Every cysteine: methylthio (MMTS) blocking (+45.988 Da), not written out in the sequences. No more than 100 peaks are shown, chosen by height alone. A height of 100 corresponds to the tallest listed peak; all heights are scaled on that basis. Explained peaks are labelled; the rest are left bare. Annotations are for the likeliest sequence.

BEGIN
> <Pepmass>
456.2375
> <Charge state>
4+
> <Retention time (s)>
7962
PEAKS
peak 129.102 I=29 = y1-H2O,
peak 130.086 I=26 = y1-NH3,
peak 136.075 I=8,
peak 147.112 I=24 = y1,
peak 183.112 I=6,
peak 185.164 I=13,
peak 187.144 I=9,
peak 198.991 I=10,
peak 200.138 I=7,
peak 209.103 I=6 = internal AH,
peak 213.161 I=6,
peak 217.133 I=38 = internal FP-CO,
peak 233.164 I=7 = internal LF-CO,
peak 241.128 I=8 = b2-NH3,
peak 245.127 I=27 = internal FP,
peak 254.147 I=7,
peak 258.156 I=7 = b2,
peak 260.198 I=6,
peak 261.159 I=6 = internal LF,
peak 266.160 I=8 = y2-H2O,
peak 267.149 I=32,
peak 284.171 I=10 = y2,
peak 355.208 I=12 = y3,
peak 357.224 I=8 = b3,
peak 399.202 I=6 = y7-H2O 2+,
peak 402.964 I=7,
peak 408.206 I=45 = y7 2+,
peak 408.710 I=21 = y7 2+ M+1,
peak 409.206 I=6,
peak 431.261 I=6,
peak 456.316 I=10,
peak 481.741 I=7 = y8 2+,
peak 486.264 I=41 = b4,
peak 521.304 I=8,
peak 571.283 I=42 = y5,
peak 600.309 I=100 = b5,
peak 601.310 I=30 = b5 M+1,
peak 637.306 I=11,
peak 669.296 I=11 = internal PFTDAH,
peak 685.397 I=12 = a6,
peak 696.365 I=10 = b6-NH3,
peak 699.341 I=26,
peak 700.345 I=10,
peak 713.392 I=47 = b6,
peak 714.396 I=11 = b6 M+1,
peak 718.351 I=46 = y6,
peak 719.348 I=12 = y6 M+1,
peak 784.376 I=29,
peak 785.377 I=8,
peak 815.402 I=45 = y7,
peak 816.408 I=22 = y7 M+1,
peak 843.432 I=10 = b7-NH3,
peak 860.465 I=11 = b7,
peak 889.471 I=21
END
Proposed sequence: TRVENLFFPFTDAHK
Est. probability: 0.99
Also possible: none in contention
Chemical formula: C85H124N22O23
Calculated mass: 1820.9210 Da
Precursor error: -0.0 ppm
Explained intensity: 75%
Source protein: E3 ubiquitin-protein ligase TOM1 (TOM1, Q03280)
Location: 2846-2860
Organism: Saccharomyces cerevisiae

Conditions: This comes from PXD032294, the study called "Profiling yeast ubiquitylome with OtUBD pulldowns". Species: Saccharomyces cerevisiae. Recorded for this sample: material: whole cell lysate, affinity pulldown eluate; medium: YPD; time: mid-exponential phase. The proteins had been digested by trypsin. Source instrument: Q Exactive.